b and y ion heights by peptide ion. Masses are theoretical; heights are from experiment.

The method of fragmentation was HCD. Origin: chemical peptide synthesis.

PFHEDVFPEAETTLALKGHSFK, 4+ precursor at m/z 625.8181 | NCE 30
147.113	16	y1
245.128	4	b2
294.181	5	y2
313.632	23	b5++
363.166	16	b6++
381.213	7	y3
382.187	8	b3
436.701	3	b7++
444.259	4	y8++
500.801	2	y9++
511.230	7	b4
543.626	100	y15+++
551.324	6	y10++
575.294	16	y5
592.649	7	y16+++
601.848	13	y11++
666.370	10	y12++
701.888	40	y13++
703.389	19	y6
725.325	75	b6
766.409	34	y14++
814.936	91	y15++
816.473	18	y7
872.394	40	b7
887.510	14	y8
1000.594	4	y9
1101.641	5	y10
1202.689	6	y11
1402.769	3	y13

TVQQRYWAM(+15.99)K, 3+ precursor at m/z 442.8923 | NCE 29
147.113	20	y1
201.123	27	b2
276.136	4	y4++
294.148	15	y2
365.185	11	y3
435.718	2	y6++
499.747	21	y7++
551.265	6	y4
563.777	100	y8++
613.311	20	y9++
870.429	2	y6
998.488	4	y7

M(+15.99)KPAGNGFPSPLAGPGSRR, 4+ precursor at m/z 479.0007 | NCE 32
175.119	8	y1
304.179	5	y9+++
336.660	3	b7++
350.696	3	y7++
365.540	5	y11+++
407.238	5	y8++
455.764	36	y9++
499.281	16	y10++
547.807	100	y11++
572.326	2	y5
621.341	3	y12++
629.348	4	y6
649.852	3	y13++
672.313	17	b7
700.385	3	y7
819.382	2	b8
910.522	2	y9

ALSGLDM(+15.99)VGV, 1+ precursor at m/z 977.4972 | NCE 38
118.086	6	y1
175.108	17	y2
185.128	100	b2
272.160	33	b3
274.176	17	y3
329.182	85	b4
421.212	6	y4
442.266	23	b5
557.293	42	b6
704.328	7	b7

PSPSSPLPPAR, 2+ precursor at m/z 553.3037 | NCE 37
175.119	33	y1
185.092	45	b2
325.703	2	y6++
343.209	7	y3
369.177	2	b4
440.262	67	y4
461.261	8	y9++
504.777	3	y10++
553.346	100	y5
650.398	86	y6
666.346	3	b7
737.430	33	y7
763.398	8	b8
824.462	43	y8
921.515	47	y9
1008.547	13	y10

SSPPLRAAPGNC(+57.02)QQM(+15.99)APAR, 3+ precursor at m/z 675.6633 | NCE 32
175.071	36	b2
175.119	21	y1
343.209	68	y3
414.246	63	y4
489.218	12	y8++
561.281	52	y5
689.340	60	y6
780.436	54	b8
817.398	29	y7
828.906	18	y15++
877.433	95	y16++
925.959	100	y17++
1048.553	29	b11

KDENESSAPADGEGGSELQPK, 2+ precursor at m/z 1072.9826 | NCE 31
147.113	10	y1
244.129	8	b2
244.166	100	y2
372.224	9	y3
373.172	7	b3
485.308	13	y4
487.215	6	b4
614.351	4	y5
616.257	15	b5
642.807	2	y13++
678.326	1	y14++
701.383	4	y6
703.289	13	b6
722.795	1	b15++
758.404	1	y7
790.321	12	b7
815.426	15	y8
830.832	2	b17++
861.358	58	b8
887.374	2	b18++
944.468	2	y9
951.403	2	b19++
1001.490	37	y10
1029.448	5	b10
1116.517	8	y11
1144.475	22	b11
1187.554	5	y12
1201.497	2	b12
1284.607	73	y13
1330.539	6	b13
1355.644	15	y14
1442.676	10	y15
1529.708	11	y16
1658.750	3	y17
1660.657	5	b17
1772.793	2	y18
1773.741	7	b18
1901.800	11	b19
1901.836	11	y19

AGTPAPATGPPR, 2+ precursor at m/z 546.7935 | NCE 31
129.066	1	b2
175.119	1	y1
230.114	7	b3
272.172	1	y2
327.166	2	b4
348.195	60	y7++
369.224	4	y3
383.714	5	y8++
398.203	4	b5
426.246	7	y4
432.240	23	y9++
482.764	5	y10++
495.256	1	b6
527.294	12	y5
598.331	7	y6
695.383	100	y7
766.421	18	y8
863.473	36	y9

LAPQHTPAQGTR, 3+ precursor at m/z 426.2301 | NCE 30
175.119	8	y1
185.128	41	b2
231.127	2	y4++
315.172	22	y6++
333.188	21	y3
365.696	5	y7++
434.225	23	y8++
461.247	20	y4
498.254	5	y9++
532.284	8	y5
546.781	100	y10++
582.299	20	y11++
629.337	54	y6
730.384	22	y7
867.443	26	y8
995.502	2	y9

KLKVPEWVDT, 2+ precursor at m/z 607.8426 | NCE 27
120.066	13	y1
235.092	45	y2
242.186	8	b2
334.161	6	y3
348.226	1	b6++
370.281	10	b3
441.266	36	b7++
469.350	48	b4
490.800	58	b8++
520.240	5	y4
548.313	100	b9++
566.402	2	b5
649.283	1	y5
695.445	12	b6
746.336	31	y6
845.404	5	y7
881.524	27	b7
973.499	10	y8
980.593	34	b8
1086.583	8	y9
1095.620	6	b9

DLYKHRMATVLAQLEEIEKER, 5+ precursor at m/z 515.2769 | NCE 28
175.119	4	y1
229.118	4	b2
304.162	3	y2
337.695	2	y5++
349.189	3	y8+++
372.859	2	b9+++
391.875	2	y9+++
402.217	6	y6++
415.554	2	y10+++
432.257	6	y3
443.576	1	b11+++
453.249	1	y11+++
466.738	18	y7++
486.272	2	y12+++
508.261	3	b8++
509.942	1	b13+++
520.277	1	b4
523.280	57	y8++
558.785	22	b9++
561.299	9	y4
587.309	34	y9++
587.313	34	y15+++
608.319	100	b10++
622.828	39	y10++
664.861	55	b11++
674.383	6	y5
679.370	4	y11++
700.379	21	b12++
764.409	6	b13++
803.426	7	y6
932.468	7	y7
1045.552	3	y8

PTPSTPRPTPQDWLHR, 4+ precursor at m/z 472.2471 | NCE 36
156.593	5	y2++
175.119	67	y1
199.108	51	b2
306.174	2	y4++
312.178	44	y2
363.688	1	y5++
369.201	17	b7++
425.262	56	y3
468.249	11	y11+++
468.251	11	b9++
476.243	5	y7++
563.294	5	y14+++
611.341	72	y4
701.871	46	y11++
726.368	33	y5
737.394	21	b7
752.394	23	y12++
787.902	21	b14++
795.910	100	y13++
844.437	6	y14++
854.427	9	y6
951.480	10	y7
1149.580	15	y9